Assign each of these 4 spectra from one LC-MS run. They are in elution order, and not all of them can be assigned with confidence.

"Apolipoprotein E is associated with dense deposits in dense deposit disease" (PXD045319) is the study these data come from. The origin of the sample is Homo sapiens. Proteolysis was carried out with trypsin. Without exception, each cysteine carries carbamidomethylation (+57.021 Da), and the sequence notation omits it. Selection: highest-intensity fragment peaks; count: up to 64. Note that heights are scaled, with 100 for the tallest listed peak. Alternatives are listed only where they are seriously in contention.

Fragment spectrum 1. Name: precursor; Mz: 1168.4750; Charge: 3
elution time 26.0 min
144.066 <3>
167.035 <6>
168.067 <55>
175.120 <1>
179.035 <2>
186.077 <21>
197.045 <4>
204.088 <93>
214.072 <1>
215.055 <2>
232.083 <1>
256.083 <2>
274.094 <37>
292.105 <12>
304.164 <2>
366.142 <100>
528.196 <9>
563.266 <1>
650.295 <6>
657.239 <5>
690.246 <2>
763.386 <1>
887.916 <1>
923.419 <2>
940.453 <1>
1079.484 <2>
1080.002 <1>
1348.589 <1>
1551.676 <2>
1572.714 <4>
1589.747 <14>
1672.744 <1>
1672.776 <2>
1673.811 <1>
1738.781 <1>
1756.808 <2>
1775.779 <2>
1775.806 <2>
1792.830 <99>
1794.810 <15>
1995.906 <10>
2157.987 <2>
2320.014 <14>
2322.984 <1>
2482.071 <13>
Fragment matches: {"366.142": "HexHexNAc", "1792.830": "Y1+", "204.088": "HexNAc", "168.067": "HexNAc-2H2O", "274.094": "NeuAc-H2O", "186.077": "HexNAc-H2O", "1589.747": "Y0+", "2320.014": "Y4+", "2482.071": "Y5+", "292.105": "NeuAc", "1995.906": "Y2+", "528.196": "Hex2HexNAc", "650.295": "y(5)+", "657.239": "HexHexNAcNeuAc", "144.066": "HexNAc fragment", "1079.484": "Y3++", "2157.987": "Y3+", "304.164": "y(2)+", "923.419": "b(8)-NH3+", "940.453": "b(8)+", "175.120": "y(1)+", "763.386": "y(6)+", "563.266": "y(4)+", "1348.589": "y(11)+"}
Rank 1: LQNNENN[+1913.6770]ISCVER - probable
Modifications: an N-glycan of composition HexNAc4Hex5NeuAc1 on N7; Matched intensity: 90%; Bonds covered: 6 of 12; Stretches of unproven order: L1-Q2, N3-N7, C10-V11

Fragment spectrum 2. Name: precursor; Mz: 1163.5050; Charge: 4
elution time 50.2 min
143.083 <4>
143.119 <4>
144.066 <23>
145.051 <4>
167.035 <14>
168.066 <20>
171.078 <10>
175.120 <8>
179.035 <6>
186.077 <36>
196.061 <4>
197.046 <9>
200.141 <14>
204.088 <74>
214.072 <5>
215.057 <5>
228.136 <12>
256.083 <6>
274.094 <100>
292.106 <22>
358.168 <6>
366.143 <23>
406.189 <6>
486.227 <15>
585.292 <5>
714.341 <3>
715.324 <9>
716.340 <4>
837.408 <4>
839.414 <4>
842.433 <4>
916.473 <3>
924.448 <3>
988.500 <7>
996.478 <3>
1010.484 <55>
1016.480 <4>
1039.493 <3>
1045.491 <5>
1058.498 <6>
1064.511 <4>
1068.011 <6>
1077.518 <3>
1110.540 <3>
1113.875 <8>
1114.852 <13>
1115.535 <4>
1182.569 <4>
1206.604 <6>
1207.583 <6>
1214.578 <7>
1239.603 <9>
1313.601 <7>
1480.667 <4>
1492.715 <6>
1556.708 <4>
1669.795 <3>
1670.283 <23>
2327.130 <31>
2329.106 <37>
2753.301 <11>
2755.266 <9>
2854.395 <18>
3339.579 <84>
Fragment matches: {"274.094": "NeuAc-H2O", "204.088": "HexNAc", "1010.484": "y(9)+", "2329.106": "b(20)+", "186.077": "HexNAc-H2O", "144.066": "HexNAc fragment", "366.143": "HexHexNAc", "292.106": "NeuAc", "168.066": "HexNAc-2H2O", "486.227": "b(4)+", "200.141": "a(2)+", "228.136": "b(2)+", "715.324": "y(6)+", "1239.603": "y(22)++", "175.120": "y(1)+", "406.189": "y(3)+", "1206.604": "y(11)+", "358.168": "y(6)++", "585.292": "b(5)+", "1016.480": "b(17)++", "1669.795": "Y0++", "714.341": "b(6)+"}
Rank 1: NLEEVEFCVEDKPGTHFTPVPPTPPDACR with O-linked sugar of composition HexNAc2Hex2NeuAc2 (+1312.455 Da); the site is not settled - probable

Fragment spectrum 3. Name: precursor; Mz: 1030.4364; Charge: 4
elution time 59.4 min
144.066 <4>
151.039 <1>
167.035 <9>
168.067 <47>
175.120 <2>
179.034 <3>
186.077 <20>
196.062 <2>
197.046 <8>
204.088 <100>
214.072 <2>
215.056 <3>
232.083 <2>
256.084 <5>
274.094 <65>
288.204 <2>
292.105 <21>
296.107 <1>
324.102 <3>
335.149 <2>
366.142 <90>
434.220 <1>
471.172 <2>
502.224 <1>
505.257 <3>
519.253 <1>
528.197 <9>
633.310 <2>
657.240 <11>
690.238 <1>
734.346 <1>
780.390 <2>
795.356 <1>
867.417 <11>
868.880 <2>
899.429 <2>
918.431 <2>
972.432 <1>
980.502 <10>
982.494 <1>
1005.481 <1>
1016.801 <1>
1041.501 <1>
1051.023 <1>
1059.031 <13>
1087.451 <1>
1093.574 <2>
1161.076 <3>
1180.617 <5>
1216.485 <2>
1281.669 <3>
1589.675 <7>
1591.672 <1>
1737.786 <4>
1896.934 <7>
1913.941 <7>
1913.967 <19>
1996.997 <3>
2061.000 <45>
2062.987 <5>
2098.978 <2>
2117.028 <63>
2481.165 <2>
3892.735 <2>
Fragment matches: {"204.088": "HexNAc", "366.142": "HexHexNAc", "274.094": "NeuAc-H2O", "2117.028": "Y1+", "168.067": "HexNAc-2H2O", "292.105": "NeuAc", "186.077": "HexNAc-H2O", "1059.031": "Y1++", "657.240": "HexHexNAcNeuAc", "867.417": "y(7)+", "980.502": "y(8)+", "528.197": "Hex2HexNAc", "1913.941": "Y0+", "1180.617": "y(10)+", "144.066": "HexNAc fragment", "505.257": "y(4)+", "1281.669": "b(12)+", "335.149": "y(2)+", "633.310": "b(6)+", "1093.574": "y(9)+", "175.120": "y(1)+", "780.390": "y(6)+", "434.220": "y(3)+", "502.224": "b(5)-NH3+", "734.346": "b(7)+", "519.253": "b(5)+"}
Rank 1: LGYNAN[+2204.7724]TSILSFQAVCR - probable
Modifications: an N-glycan of composition HexNAc4Hex5NeuAc2 on N6; Matched intensity: 75%; Bonds covered: 12 of 16; Stretches of unproven order: L1-A5

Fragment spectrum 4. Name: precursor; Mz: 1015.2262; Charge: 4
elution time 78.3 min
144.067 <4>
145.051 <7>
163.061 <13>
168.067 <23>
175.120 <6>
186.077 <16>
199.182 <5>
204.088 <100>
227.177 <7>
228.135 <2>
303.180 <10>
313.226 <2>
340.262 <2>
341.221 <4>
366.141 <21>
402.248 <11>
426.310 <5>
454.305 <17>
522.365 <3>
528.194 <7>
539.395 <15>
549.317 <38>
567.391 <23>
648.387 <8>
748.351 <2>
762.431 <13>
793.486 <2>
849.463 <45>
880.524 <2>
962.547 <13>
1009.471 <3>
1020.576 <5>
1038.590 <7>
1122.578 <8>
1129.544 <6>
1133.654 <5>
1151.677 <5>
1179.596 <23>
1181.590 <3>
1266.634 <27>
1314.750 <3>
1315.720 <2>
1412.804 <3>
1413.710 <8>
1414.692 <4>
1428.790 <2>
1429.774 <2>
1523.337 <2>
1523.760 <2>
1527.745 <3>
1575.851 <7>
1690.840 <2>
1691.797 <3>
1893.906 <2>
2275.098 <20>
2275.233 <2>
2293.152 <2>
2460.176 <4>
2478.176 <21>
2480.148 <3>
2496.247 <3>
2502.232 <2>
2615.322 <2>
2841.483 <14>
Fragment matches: none
Rank 1: no confident match